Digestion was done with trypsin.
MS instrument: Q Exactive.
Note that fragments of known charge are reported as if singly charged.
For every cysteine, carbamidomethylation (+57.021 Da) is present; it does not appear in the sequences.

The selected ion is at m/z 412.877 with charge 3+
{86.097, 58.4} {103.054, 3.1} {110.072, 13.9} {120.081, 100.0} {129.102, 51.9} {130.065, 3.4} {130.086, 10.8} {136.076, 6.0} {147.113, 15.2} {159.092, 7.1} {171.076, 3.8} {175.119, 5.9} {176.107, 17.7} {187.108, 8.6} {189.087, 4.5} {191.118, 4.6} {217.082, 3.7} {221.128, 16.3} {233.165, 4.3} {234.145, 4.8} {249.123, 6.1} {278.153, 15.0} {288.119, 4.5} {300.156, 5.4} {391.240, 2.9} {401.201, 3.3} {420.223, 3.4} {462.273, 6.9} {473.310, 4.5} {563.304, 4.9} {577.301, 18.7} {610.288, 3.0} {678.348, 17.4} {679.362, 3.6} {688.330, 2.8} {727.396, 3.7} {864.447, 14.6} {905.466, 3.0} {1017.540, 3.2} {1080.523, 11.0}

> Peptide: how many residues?
It contains 10 residues.

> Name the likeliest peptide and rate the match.
[+43.0058]-ISEHAVHWSK
Match probability: 85%

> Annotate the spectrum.
y1 147.113
y2 234.145
y3 420.223
y6 727.396
y7 864.447
y9 1080.523
y1-NH3 130.086
a1 129.102
int SE-CO 189.087
int SE 217.082
L/I immonium 86.097
H immonium 110.072
W immonium 159.092

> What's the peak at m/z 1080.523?
Peak m/z 1080.523 -> y9: the last 9 residues (SEHAVHWSK), charge 1+.

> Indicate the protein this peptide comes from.
thioredoxin-dependent peroxiredoxin (NEMVEDRAFT_v1g188090, A7SC77), residues 44 to 53 (shared; other genes: 1).

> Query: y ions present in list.
y1, y2, y3, y6, y7 and y9.